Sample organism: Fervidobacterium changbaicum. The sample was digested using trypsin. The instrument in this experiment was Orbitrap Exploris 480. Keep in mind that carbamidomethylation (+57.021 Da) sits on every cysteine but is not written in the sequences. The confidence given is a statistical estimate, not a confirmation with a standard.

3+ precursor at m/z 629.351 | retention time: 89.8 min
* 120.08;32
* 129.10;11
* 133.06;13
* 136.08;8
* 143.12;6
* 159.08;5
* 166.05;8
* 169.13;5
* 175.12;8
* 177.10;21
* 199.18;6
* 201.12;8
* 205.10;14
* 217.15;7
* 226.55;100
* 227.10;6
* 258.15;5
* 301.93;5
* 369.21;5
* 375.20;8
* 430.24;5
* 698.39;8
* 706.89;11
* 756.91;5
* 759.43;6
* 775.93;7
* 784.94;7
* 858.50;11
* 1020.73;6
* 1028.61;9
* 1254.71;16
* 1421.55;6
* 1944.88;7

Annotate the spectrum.
175.12 y_1 +R, 759.43 y_6, 858.50 y_7 +V, 1028.61 y_9 +GI, 1254.71 y_11 +PE, 706.89 y_13++ +GT, 784.94 y_15++ +GV, 205.10 b_2 +GF, 375.20 b_4 +LG, 775.93 y_15-H2O++, 177.10 a_2, 159.08 internal GT, 227.10 internal PE, 258.15 internal VGT, 120.08 Imm-F

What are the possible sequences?
GFLGVGTPEGIVDKIVER
Certainty: almost certain, 99%